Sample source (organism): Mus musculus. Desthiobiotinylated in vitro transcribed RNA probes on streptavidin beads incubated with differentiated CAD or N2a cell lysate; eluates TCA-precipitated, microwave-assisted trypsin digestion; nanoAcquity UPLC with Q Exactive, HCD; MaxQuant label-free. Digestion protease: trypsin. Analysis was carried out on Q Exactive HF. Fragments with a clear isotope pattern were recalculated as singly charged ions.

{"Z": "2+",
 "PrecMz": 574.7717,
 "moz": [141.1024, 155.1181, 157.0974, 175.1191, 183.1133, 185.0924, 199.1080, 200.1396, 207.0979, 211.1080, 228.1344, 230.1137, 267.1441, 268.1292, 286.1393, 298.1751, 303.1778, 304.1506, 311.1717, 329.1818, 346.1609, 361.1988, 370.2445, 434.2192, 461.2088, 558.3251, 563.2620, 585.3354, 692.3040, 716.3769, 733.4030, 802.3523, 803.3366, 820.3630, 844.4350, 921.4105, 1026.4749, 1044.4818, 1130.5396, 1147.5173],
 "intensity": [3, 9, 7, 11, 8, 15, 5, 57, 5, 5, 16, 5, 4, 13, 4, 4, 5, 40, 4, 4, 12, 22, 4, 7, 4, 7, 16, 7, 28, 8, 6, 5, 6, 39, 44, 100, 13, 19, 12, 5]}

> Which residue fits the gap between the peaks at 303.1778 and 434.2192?
gap=131.0414; residue=methionine (M); residue mass=131.0405

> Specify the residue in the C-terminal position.
Arginine [R].

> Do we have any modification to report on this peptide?
Nope.

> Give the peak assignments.
175.1191 y1, 303.1778 y2, 434.2192 y3, 563.2620 y4, 692.3040 y5, 820.3630 y6, 921.4105 y7, 461.2088 y7^2, 228.1344 b2, 329.1818 b3, 802.3523 y6-H2O, 803.3366 y6-NH3, 211.1080 b2-NH3, 311.1717 b3-H2O, 200.1396 a2, 230.1137 internal TQ

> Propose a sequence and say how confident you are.
NLTQEEMQR
Confidence in the match: 99%

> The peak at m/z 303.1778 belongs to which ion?
The peak at m/z 303.1778 belongs to y2, i.e. the last 2 residues (QR), charge 1+.